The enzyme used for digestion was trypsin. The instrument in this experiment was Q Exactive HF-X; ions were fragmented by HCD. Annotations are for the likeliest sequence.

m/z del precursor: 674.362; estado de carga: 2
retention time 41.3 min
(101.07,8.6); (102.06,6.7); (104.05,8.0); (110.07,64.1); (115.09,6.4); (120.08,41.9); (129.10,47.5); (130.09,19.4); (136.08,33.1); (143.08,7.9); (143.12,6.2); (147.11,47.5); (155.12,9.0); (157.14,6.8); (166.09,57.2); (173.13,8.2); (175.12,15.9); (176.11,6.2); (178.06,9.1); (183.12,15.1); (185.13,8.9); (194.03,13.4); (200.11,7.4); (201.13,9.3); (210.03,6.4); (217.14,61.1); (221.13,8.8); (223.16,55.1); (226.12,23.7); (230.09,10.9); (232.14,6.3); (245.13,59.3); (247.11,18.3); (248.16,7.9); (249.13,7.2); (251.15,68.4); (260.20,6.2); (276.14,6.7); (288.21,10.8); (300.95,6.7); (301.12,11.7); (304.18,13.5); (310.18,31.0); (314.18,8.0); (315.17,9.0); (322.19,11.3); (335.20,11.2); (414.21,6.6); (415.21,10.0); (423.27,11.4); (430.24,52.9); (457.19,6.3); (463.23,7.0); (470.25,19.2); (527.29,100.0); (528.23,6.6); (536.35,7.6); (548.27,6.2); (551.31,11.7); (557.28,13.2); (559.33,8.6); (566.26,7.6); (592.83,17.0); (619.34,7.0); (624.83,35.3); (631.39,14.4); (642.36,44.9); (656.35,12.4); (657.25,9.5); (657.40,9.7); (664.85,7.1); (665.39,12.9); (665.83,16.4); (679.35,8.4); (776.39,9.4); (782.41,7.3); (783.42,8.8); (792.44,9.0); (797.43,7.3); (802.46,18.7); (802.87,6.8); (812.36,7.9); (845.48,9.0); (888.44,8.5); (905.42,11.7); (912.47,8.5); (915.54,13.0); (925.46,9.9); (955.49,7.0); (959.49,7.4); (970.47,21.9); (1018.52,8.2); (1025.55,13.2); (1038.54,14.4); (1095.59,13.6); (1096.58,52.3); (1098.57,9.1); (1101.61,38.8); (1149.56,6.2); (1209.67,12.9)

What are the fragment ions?
102.06	E immonium
104.05	M immonium
110.07	H immonium
129.10	y1-H2O+
130.09	y1-NH3+
136.08	Y immonium
147.11	y1+
183.12	b2-CH4SO+
247.11	b2+
276.14	a3+
310.18	y2+
423.27	y3+
463.23	b8++
536.35	y4+
551.31	y9++
592.83	y10-CH4SO++
624.83	y10++
642.36	p-CH4SO++
665.39	y5+
802.46	y6+
915.54	y7+
925.46	b8+
1038.54	b9+
1101.61	y9+

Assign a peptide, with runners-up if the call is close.
VM[Oxidation]GELHEILYK
Assignment confidence: high
Lower-ranked matches: none close
Apparently also in the isolation window: HLALEYGNLSTK, charge 2, m/z 673.37; its peaks: y2+ 248.16, b2+ 251.15, b3+ 322.19, y3+ 335.20, y7+ 782.41, b10+ 1098.57